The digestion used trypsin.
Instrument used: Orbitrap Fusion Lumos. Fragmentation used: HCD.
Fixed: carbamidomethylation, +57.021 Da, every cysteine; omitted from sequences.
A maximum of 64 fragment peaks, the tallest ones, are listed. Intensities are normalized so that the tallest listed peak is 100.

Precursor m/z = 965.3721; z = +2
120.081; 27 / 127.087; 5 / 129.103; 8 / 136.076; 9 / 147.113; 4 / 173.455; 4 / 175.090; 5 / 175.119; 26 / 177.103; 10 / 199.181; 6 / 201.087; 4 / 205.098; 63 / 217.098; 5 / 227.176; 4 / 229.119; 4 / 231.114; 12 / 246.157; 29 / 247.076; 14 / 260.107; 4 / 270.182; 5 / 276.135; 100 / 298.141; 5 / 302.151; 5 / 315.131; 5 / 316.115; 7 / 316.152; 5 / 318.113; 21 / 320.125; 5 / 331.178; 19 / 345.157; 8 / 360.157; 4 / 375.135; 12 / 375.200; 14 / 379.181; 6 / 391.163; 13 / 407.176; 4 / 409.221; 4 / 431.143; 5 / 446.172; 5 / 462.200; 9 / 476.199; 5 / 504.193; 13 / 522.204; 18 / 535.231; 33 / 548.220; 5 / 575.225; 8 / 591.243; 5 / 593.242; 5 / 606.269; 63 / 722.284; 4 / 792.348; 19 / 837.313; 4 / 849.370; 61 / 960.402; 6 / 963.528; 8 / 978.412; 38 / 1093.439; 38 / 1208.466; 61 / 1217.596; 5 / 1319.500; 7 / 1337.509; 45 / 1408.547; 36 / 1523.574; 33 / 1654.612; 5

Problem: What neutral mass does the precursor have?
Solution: 1928.730 Da. Working: subtract the proton mass 1.00728 from the m/z, then multiply by 2.

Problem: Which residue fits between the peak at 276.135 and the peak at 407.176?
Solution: The two peaks differ by 131.041; this matches methionine (M), residue mass 131.040.

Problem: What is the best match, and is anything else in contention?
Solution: FGAMDAEDDEGWACEAR
Assignment confidence: 0.99

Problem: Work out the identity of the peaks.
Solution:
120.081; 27 immonium F / 127.087; 5 ? / 129.103; 8 ? / 136.076; 9 ? / 147.113; 4 ? / 173.455; 4 ? / 175.090; 5 ? / 175.119; 26 y1 / 177.103; 10 a2 / 199.181; 6 ? / 201.087; 4 internal-AE / 205.098; 63 b2 / 217.098; 5 ? / 227.176; 4 ? / 229.119; 4 ? / 231.114; 12 ? / 246.157; 29 y2 / 247.076; 14 internal-MD / 260.107; 4 internal-GAM / 270.182; 5 ? / 276.135; 100 b3 / 298.141; 5 ? / 302.151; 5 ? / 315.131; 5 ? / 316.115; 7 internal-DAE / 316.152; 5 ? / 318.113; 21 internal-AMD / 320.125; 5 ? / 331.178; 19 ? / 345.157; 8 ? / 360.157; 4 ? / 375.135; 12 internal-GAMD / 375.200; 14 y3 / 379.181; 6 a4 / 391.163; 13 ? / 407.176; 4 b4 / 409.221; 4 ? / 431.143; 5 internal-DAED / 446.172; 5 ? / 462.200; 9 ? / 476.199; 5 ? / 504.193; 13 b5-H2O / 522.204; 18 b5 / 535.231; 33 y4 / 548.220; 5 ? / 575.225; 8 b6-H2O / 591.243; 5 ? / 593.242; 5 b6 / 606.269; 63 y5 / 722.284; 4 b7 / 792.348; 19 y6 / 837.313; 4 b8 / 849.370; 61 y7 / 960.402; 6 y8-H2O / 963.528; 8 ? / 978.412; 38 y8 / 1093.439; 38 y9 / 1208.466; 61 y10 / 1217.596; 5 ? / 1319.500; 7 y11-H2O / 1337.509; 45 y11 / 1408.547; 36 y12 / 1523.574; 33 y13 / 1654.612; 5 y14